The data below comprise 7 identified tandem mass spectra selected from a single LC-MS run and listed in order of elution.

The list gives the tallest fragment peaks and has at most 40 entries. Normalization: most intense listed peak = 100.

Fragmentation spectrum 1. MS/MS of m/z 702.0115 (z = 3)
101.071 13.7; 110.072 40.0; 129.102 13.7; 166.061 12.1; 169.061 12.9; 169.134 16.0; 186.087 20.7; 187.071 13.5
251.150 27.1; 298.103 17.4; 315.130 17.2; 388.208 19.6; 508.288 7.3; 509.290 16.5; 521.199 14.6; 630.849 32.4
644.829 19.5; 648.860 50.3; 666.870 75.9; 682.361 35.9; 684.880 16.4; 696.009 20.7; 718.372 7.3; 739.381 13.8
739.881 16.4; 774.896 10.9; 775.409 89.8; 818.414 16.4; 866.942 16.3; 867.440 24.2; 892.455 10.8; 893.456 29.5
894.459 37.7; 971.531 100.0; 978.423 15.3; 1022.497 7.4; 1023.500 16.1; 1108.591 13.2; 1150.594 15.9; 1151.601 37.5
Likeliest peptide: QGEGPSANPSAHPVPTYAPAR
Assignment confidence: firm
Matched intensity: 53%
Cleavages seen: 10 of 20
Precursor neutral mass: 2103.013 Da
Fragment assignments: 101.071 a1+; 110.072 imm H; 169.061 b2-NH3+; 186.087 b2+; 187.071 int(GE); 298.103 b3-NH3+; 315.130 b3+; 388.208 y7++; 682.361 y13++; 696.009 p-H2O+++; 739.381 y14++; 739.881 y14++ isotope; 774.896 y15++; 775.409 y7+; 818.414 y16++; 866.942 y17++; 867.440 y17++ isotope; 971.531 y9+; 978.423 b11-H2O+; 1108.591 y10+

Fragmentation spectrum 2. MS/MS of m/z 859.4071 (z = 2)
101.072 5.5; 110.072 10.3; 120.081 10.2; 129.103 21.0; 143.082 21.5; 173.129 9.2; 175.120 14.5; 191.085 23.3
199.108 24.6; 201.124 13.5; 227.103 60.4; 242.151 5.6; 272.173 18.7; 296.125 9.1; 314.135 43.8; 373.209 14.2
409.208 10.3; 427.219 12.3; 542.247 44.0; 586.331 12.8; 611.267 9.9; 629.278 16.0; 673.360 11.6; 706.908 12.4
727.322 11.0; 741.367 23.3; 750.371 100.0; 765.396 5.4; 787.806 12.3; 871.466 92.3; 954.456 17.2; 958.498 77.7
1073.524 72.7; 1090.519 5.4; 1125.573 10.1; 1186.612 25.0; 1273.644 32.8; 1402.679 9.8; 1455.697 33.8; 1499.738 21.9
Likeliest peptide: SMPESLDSPTSGRPGVT
Assignment confidence: firm
Matched intensity: 75%
Cleavages seen: 10 of 16
Precursor neutral mass: 1716.800 Da
Fragment assignments: 191.085 a2+; 199.108 int(PT); 201.124 y2-H2O+; 227.103 int(PE); 296.125 int(PES-H2O); 314.135 int(PES); 373.209 y4+; 427.219 int(PESL); 542.247 int(PESLD); 586.331 y6+; 629.278 int(PESLDS); 673.360 y7+; 741.367 y15-H2O++; 750.371 y15++; 871.466 y9+; 958.498 y10+; 1073.524 y11+; 1186.612 y12+; 1273.644 y13+; 1402.679 y14+; 1499.738 y15+

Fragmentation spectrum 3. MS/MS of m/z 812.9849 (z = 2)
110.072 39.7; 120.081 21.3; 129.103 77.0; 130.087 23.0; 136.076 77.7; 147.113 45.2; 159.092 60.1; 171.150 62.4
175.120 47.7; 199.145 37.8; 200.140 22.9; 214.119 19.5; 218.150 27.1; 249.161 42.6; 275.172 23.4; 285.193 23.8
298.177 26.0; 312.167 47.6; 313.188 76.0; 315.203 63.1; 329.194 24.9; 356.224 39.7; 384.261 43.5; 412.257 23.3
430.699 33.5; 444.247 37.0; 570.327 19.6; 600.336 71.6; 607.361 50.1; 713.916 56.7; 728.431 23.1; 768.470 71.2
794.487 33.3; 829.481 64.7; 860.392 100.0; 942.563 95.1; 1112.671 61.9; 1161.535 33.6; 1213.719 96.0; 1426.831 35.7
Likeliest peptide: VVGGVTGIITKPVEGAK
Assignment confidence: firm
Matched intensity: 57%
Cleavages seen: 12 of 16
Precursor neutral mass: 1623.955 Da
Fragment assignments: 129.103 y1-H2O+; 130.087 y1-NH3+; 147.113 y1+; 171.150 a2+; 199.145 b2+; 200.140 y2-H2O+; 214.119 int(VGG); 218.150 y2+; 275.172 y3+; 285.193 a4+; 313.188 b4+; 384.261 a5+; 412.257 b5+; 570.327 b7+; 600.336 y6+; 607.361 y12++; 713.916 y15++; 728.431 y7+; 829.481 y8+; 942.563 y9+; 1112.671 y11+; 1213.719 y12+; 1426.831 y15+

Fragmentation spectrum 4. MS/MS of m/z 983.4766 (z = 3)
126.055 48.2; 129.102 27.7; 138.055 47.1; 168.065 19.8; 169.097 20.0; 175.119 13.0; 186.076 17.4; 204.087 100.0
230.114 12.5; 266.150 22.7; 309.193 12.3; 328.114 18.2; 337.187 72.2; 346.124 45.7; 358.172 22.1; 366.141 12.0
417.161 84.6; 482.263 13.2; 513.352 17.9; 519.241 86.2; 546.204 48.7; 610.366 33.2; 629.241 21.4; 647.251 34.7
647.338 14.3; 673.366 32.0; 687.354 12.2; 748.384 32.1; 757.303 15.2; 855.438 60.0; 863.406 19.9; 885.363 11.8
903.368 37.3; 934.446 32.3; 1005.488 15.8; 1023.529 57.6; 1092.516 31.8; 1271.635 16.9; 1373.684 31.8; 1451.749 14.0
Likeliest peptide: [Acetyl]-SSEAETQQPPAAPPAAPALSAADTKPGTTGS
Assignment confidence: good
Matched intensity: 67%
Cleavages seen: 14 of 30
Precursor neutral mass: 2947.408 Da
Fragment assignments: 169.097 int(PA); 230.114 int(TQ); 266.150 int(PPA); 328.114 b3-H2O+; 337.187 int(PPAA); 346.124 b3+; 358.172 int(TQQ); 417.161 b4+; 519.241 y6+; 546.204 b5+; 629.241 b6-H2O+; 647.251 b6+; 647.338 y7+; 687.354 y15++; 748.384 y8+; 757.303 b7-H2O+; 855.438 y19++; 863.406 y9+; 885.363 b8-H2O+; 903.368 b8+; 934.446 y10+; 1005.488 y11+; 1023.529 y23++; 1092.516 y12+; 1373.684 y15+

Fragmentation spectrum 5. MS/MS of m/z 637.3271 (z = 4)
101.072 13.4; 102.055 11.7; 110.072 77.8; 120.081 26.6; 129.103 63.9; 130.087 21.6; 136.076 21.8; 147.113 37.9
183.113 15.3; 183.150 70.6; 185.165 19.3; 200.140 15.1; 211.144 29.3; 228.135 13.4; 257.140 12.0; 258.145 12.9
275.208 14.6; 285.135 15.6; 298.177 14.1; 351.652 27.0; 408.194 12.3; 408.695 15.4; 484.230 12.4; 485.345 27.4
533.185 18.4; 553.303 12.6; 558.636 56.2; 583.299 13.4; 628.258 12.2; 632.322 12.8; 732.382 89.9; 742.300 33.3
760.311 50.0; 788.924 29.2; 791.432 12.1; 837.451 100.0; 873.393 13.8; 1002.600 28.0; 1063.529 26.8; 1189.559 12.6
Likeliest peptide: QVSSNEDLPISMENPYKEPLKK
Assignment confidence: good
Matched intensity: 70%
Cleavages seen: 9 of 21
Precursor neutral mass: 2545.279 Da
Fragment assignments: 101.072 a1+; 102.055 imm E; 129.103 y1-H2O+; 130.087 y1-NH3+; 136.076 imm Y; 147.113 y1+; 183.150 int(LP-CO); 200.140 a2+; 211.144 int(LP); 228.135 b2+; 258.145 int(KE); 275.208 y2+; 298.177 int(PIS); 485.345 y4+; 558.636 y14+++; 628.258 b6-NH3+; 732.382 y12++; 742.300 b7-H2O+; 760.311 b7+; 788.924 y13++; 837.451 y14++; 873.393 b8+; 1002.600 y8+

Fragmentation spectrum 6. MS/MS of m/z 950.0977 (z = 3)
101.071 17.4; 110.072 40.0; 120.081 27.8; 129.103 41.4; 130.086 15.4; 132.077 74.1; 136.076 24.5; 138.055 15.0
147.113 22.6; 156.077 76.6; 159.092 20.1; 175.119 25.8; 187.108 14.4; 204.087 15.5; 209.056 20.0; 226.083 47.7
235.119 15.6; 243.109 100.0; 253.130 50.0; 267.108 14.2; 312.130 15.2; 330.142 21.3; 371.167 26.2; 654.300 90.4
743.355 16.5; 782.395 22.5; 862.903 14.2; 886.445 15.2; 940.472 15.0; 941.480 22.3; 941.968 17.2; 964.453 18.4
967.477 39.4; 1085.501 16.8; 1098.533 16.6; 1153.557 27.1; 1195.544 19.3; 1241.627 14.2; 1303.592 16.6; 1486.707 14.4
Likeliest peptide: NQSQGYNQWQQGQFWGQKPWSQH as its M+1 isotope
Assignment confidence: good
Matched intensity: 61%
Cleavages seen: 12 of 22
Precursor neutral mass: 2847.271 Da (M+1 peak)
Fragment assignments: 101.071 imm Q; 110.072 imm H; 120.081 imm F; 136.076 imm Y; 156.077 y1+; 159.092 imm W; 226.083 b2-NH3+; 243.109 b2+; 267.108 y2-NH3+; 312.130 b3-H2O+; 330.142 b3+; 371.167 y3+; 654.300 y5+; 743.355 y12++; 782.395 y6+; 862.903 y14-NH3++; 964.453 y15++; 967.477 y8+; 1085.501 y17++; 1153.557 y9+; 1195.544 y19++

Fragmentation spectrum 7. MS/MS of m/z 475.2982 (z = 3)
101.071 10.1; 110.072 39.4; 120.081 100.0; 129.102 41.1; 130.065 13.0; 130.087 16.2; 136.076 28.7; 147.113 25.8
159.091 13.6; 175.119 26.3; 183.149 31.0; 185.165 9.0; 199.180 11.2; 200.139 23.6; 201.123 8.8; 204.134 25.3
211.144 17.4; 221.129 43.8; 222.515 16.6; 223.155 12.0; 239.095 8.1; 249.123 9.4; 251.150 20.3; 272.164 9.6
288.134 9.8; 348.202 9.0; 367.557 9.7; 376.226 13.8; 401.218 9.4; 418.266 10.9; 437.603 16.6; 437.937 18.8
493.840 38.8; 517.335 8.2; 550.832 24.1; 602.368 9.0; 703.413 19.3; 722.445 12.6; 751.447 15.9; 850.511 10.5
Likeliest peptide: IPIHIVPHVTIGK
Assignment confidence: firm
Matched intensity: 43%
Cleavages seen: 9 of 12
Precursor neutral mass: 1422.873 Da
Fragment assignments: 110.072 imm H; 129.102 y1-H2O+; 130.087 y1-NH3+; 147.113 y1+; 183.149 a2+; 201.123 y4-NH3++; 204.134 y2+; 211.144 b2+; 348.202 int(PIH); 367.557 y10+++; 376.226 y7++; 418.266 y4+; 437.603 y12+++; 437.937 y12+++ isotope; 517.335 y5+; 550.832 y10++; 751.447 y7+; 850.511 y8+

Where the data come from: Biological source: Homo sapiens. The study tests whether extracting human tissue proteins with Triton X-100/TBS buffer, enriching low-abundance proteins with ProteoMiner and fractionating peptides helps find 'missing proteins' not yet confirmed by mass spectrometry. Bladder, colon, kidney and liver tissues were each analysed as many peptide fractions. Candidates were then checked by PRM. Sample details: material: kidney tissue; method: LC-MS/MS, Q Exactive HF. Fragment ions were generated by HCD.